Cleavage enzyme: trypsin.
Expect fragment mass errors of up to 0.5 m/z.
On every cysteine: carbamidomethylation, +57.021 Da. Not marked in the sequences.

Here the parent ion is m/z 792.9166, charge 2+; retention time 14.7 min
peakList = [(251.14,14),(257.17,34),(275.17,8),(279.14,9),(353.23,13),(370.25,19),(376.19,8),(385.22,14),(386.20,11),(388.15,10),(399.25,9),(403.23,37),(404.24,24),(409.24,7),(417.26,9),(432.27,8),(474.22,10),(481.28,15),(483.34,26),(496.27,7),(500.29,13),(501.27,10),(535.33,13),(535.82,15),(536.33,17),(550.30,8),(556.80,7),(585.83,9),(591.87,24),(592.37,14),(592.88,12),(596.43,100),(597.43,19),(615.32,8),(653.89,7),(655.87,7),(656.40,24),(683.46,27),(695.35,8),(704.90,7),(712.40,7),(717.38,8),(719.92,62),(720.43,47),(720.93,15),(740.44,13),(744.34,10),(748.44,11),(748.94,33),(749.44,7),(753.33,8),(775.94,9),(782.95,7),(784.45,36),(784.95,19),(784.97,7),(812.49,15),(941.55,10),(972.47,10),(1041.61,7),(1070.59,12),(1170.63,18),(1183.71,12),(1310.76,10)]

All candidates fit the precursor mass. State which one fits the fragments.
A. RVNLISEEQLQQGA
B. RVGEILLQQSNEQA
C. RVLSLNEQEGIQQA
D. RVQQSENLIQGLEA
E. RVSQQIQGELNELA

Choice A, RVNLISEEQLQQGA. Match counts for b and y ions: 14 for A, 1 for B, 4 for C, 2 for D and 2 for E.

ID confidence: 0.99
Peak identities: 275.17 = y3 | 403.23 = y4 | 370.25 = b3 | 483.34 = b4 | 596.43 = b5 | 683.46 = b6 | 812.49 = b7 | 941.55 = b8 | 535.33 = b9++ | 591.87 = b10++ | 1310.76 = b11 | 655.87 = b11++ | 719.92 = b12++ | 748.44 = b13++ | 257.17 = y3-H2O | 385.22 = y4-H2O | 972.47 = y9-NH3 | 353.23 = b3-NH3 | 1041.61 = a9 | 597.43 = b5 M+1